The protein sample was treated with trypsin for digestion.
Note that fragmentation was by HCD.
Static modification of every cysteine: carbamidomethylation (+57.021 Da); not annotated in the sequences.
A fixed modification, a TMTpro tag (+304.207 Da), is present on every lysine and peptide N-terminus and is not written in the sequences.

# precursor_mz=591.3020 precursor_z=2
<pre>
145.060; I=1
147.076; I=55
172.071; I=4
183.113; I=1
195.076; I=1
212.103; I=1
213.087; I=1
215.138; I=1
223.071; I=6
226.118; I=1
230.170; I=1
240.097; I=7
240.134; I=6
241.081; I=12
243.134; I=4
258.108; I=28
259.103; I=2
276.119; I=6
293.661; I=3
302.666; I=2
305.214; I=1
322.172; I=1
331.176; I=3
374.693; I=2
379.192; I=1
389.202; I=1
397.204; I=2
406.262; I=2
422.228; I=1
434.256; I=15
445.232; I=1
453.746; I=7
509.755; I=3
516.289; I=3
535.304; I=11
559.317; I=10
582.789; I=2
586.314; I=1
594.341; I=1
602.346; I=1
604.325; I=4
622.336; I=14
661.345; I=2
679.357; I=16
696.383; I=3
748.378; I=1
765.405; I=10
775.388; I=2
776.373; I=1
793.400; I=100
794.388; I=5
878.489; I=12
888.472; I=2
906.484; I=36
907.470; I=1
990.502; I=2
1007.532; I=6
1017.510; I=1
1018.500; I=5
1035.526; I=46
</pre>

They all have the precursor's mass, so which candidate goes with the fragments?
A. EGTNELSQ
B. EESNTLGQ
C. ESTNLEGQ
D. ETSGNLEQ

Chosen: D (ETSGNLEQ).

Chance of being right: 0.99
Annotated peaks: 145.060 (int. SG); 147.076 (y1); 172.071 (int. GN); 215.138 (int. LE-CO); 243.134 (int. LE); 258.108 (y2-H2O); 259.103 (int. SGN); 276.119 (y2); 305.214 (cleaved tag); 389.202 (y3); 406.262 (a1); 434.256 (b1); 535.304 (b2); 582.789 (parent-NH3^2+); 594.341 (a3); 604.325 (b3-H2O); 622.336 (b3); 661.345 (b4-H2O); 679.357 (b4); 765.405 (a5); 775.388 (b5-H2O); 776.373 (b5-NH3); 793.400 (b5); 878.489 (a6); 888.472 (b6-H2O); 906.484 (b6); 1007.532 (a7); 1017.510 (b7-H2O); 1018.500 (b7-NH3); 1035.526 (b7)